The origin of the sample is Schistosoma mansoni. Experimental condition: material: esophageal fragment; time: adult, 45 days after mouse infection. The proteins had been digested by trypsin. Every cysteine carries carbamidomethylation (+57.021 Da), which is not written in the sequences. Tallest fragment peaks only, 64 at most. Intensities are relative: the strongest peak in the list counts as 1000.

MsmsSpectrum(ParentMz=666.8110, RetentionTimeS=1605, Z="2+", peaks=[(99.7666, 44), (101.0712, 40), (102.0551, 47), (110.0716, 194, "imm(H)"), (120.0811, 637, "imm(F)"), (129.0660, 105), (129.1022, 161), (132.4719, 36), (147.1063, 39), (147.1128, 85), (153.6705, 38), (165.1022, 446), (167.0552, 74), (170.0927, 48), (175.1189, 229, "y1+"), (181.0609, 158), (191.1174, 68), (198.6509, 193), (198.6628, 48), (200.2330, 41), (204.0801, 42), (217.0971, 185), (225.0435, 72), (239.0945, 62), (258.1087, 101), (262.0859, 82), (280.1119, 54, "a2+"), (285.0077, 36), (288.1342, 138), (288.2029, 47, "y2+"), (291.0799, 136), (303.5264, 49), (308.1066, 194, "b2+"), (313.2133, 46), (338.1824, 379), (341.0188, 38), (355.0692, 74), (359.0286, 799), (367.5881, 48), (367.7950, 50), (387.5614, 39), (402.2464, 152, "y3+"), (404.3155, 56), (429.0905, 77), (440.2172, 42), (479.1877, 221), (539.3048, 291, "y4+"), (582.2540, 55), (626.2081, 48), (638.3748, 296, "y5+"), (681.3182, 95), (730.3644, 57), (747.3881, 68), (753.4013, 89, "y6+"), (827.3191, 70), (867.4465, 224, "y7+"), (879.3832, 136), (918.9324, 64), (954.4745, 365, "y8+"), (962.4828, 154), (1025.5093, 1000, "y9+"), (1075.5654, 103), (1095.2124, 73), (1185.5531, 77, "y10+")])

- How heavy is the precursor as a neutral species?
  1331.607 Da. Working: subtract the proton mass 1.00728 from the m/z, then multiply by 2.

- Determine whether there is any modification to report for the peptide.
  None to report.

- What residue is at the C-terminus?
  R, that is, arginine.

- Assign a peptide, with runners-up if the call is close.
  #1 FCASNDVHNIR [near certain]

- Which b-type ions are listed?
  b2.

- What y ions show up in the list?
  y1, y2, y3, y4, y5, y6, y7, y8, y9 and y10.

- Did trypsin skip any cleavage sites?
  No site was missed.